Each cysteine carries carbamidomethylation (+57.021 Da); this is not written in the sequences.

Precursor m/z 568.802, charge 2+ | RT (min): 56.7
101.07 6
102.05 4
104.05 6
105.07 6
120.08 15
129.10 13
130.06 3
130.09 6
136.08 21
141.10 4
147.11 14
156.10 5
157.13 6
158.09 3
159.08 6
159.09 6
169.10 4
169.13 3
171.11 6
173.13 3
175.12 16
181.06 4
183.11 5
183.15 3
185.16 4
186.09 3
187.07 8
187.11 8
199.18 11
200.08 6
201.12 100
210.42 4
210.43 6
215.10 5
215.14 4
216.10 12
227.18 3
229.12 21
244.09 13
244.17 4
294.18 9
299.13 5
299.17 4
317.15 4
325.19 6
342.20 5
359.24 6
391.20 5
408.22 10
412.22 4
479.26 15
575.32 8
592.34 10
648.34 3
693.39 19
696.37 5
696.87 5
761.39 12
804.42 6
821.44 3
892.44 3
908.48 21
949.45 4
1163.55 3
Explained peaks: 147.11 y(1) +K | 294.18 y(2) +F | 408.22 y(3) +N | 479.26 y(4) +A | 592.34 y(5) +L | 693.39 y(6) +T | 821.44 y(7) +Q | 908.48 y(8) +S | 229.12 b(2) +DI | 129.10 y(1)-H2O | 130.09 y(1)-NH3 | 391.20 y(3)-NH3 | 575.32 y(5)-NH3 | 804.42 y(7)-NH3 | 201.12 a(2) | 158.09 int(AN-CO) | 186.09 int(AN) | 215.14 int(TL) | 216.10 int(SQ) | 299.13 int(SQT-H2O) | 299.17 int(LAN) | 317.15 int(SQT) | 101.07 imm Q | 120.08 imm F
Top candidate: DISQTLANFK
Est. probability: 99%
PTMs: none; Monoisotopic mass: 1135.5873 Da; Intensity explained: 57%; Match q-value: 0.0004; From protein: Katanin p60 ATPase-containing subunit A1 (LOC116302302, A0A6P8IKH1); Neutral mass: 1135.589 Da; Order not shown by the fragments: D1-I2

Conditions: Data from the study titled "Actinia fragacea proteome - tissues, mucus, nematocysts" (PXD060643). Species sampled: Actinia fragacea. Protein cleavage by trypsin. What were the spectra measured on? Q Exactive HF.